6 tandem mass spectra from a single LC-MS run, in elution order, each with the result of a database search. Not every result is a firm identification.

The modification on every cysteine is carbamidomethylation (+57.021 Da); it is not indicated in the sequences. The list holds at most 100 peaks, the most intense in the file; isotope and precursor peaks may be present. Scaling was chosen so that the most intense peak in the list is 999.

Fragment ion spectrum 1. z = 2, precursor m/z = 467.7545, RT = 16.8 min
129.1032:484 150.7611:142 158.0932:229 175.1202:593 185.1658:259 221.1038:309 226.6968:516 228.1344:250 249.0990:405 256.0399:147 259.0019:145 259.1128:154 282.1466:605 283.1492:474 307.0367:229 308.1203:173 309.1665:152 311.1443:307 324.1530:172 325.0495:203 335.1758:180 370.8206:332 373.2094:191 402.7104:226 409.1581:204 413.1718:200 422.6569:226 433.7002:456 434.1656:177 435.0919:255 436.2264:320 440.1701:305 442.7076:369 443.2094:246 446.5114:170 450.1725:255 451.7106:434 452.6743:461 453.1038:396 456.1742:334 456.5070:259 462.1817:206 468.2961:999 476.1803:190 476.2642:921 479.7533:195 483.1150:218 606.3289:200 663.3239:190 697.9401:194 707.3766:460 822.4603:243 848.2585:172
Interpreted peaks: {"335.1758": "y3 +MGK", "436.2264": "y4 +T", "606.3289": "y6 +AV", "707.3766": "y7 +T", "228.1344": "b2 +VQ", "129.1032": "y1-H2O"}
Candidate sequences: {"VQTAVTMGK": "65%"}

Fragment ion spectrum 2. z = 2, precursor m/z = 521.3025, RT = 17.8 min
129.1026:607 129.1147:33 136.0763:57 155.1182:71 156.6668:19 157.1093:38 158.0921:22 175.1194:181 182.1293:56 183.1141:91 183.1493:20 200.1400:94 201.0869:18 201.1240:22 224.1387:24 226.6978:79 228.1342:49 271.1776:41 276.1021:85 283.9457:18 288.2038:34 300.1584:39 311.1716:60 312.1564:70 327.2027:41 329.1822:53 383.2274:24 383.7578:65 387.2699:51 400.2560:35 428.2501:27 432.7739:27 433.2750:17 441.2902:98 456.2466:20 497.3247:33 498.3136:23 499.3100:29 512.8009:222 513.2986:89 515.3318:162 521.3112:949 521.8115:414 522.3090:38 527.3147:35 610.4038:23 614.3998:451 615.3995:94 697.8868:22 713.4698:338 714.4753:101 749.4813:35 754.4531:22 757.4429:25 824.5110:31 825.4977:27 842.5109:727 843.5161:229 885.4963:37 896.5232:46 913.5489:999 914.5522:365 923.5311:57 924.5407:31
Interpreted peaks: nothing assigned
Candidate sequences: no peptide assigned
Several fragments fit a peptide of similar m/z: KAEVVQVIR, charge 2, m/z 521.32; its peaks: y1 175.1194, b2 200.1400, y2 288.2038, b3 329.1822, y3 387.2699, b4 428.2501, y4 515.3318, b5 527.3147, y5 614.3998, y6 713.4698, y7 842.5109, y8 913.5489

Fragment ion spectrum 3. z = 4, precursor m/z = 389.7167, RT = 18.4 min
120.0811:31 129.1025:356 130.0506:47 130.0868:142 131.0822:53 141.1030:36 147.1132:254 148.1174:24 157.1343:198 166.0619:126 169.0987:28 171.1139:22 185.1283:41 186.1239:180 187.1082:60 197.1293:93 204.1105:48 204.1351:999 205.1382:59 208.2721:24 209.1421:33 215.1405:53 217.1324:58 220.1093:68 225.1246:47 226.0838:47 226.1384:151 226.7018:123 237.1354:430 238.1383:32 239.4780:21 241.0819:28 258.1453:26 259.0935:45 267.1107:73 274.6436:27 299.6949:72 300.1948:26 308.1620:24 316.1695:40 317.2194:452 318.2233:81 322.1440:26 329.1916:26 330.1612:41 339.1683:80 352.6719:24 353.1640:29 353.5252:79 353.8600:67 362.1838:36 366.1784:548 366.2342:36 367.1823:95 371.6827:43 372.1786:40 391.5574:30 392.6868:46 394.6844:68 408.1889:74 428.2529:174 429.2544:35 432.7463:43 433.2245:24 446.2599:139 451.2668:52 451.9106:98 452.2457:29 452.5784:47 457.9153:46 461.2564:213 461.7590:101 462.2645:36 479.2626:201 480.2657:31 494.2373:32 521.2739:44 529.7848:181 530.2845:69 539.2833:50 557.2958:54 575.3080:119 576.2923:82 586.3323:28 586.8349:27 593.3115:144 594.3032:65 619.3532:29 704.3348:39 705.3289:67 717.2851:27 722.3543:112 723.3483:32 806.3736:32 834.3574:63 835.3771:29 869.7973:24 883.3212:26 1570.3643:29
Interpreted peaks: {"329.1916": "y3 +PGR", "299.6949": "y5++ +LR", "432.7463": "y7++ +HE", "461.2564": "y8++ +G", "529.7848": "y9++ +H", "353.5252": "y9+++", "586.3323": "y10++ +L", "457.9153": "y12+++ +EA", "185.1283": "b2 +AI", "521.2739": "y9-NH3++", "157.1343": "a2", "300.1948": "y5++ M+1", "353.8600": "y9+++ M+1", "461.7590": "y8++ M+1", "462.2645": "y8++ M+2", "530.2845": "y9++ M+1", "586.8349": "y10++ M+1"}
Candidate sequences: {"AIEALHGHELRPGR": "85%"}
Monoisotopic mass: 1554.8379 Da; Protein: RNA-binding protein 14 (RBM14, Q96PK6); Protein positions: 51-64; Species: Homo sapiens
Likely also present: VHELNEEIGK, charge 3, m/z 389.87; its peaks: y1 147.1132, y2 204.1351, b2 237.1354, y3 317.2194, b3 366.1784, y4 446.2599, b4 479.2626, y5 575.3080, b6 722.3543

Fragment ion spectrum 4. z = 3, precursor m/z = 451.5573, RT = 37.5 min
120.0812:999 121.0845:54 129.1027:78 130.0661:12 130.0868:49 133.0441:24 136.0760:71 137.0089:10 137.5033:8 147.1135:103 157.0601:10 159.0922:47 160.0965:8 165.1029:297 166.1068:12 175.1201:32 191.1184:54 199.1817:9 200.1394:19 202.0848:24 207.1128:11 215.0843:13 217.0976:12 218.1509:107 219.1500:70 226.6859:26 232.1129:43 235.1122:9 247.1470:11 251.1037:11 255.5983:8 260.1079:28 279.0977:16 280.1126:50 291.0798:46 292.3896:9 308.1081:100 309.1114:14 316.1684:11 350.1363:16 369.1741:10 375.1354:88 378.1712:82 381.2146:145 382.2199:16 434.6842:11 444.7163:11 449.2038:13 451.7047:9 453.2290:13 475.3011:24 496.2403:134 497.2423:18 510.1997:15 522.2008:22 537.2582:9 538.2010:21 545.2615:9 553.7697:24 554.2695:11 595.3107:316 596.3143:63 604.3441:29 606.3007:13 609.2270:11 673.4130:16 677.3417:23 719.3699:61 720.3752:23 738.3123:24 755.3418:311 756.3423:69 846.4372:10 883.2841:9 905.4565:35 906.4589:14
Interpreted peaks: nothing assigned
Candidate sequences: no peptide assigned
Several fragments fit a peptide of similar m/z: FCVDYAK, charge 2, m/z 451.71; its peaks: y1 147.1135, y2 218.1509, b2 308.1081, y3 381.2146, y4 496.2403, b4 522.2008, y5 595.3107, y6 755.3418

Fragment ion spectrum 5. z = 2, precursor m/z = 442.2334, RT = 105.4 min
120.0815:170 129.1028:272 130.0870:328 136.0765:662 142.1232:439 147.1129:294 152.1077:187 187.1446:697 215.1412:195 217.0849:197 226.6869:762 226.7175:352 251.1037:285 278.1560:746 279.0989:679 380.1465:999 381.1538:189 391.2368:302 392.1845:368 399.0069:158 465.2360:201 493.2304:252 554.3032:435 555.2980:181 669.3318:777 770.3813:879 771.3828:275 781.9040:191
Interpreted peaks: {"147.1129": "y1 +K", "391.2368": "y3 +FP", "669.3318": "y5 +YD", "770.3813": "y6 +T", "215.1412": "b2 +IT", "493.2304": "b4 +YD", "129.1028": "y1-H2O", "130.0870": "y1-NH3", "187.1446": "a2", "465.2360": "a4", "251.1037": "internal YD-CO", "279.0989": "internal YD", "380.1465": "internal TYD", "120.0815": "Imm-F", "136.0765": "Imm-Y", "381.1538": "internal TYD M+1", "771.3828": "y6 M+1"}
Candidate sequences: {"ITYDFPK": "65%"}

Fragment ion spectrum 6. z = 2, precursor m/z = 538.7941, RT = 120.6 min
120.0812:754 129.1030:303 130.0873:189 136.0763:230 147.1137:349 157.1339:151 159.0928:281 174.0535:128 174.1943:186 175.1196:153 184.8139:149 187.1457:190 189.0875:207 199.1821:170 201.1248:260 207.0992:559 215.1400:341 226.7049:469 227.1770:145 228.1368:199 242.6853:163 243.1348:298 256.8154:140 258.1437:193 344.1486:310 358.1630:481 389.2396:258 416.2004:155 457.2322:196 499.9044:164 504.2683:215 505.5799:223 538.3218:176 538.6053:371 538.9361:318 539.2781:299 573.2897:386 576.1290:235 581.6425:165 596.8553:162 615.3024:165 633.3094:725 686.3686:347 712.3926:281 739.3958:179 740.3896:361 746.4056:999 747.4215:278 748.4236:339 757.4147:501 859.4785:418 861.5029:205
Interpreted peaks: nothing assigned
Candidate sequences: no confident match

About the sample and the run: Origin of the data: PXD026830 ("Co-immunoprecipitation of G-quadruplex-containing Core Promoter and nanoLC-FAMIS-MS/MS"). Organism of origin: Homo sapiens. The study asks how G-quadruplex structures in core promoter DNA influence transcription by identifying nuclear proteins that bind a biotin-labeled G4-forming core promoter DNA. Pull-downs with HEK293T nuclear extract were done with or without the G4-stabilizing ligand TMPyP4 (20 µM). The sample: strain: HEK293T; material: nuclear extract; extract: pull-down with biotinylated G4-containing core promoter DNA; treatment: vehicle (DMSO). Peptides were produced with trypsin as the protease. These are HCD spectra acquired on Orbitrap Exploris 480.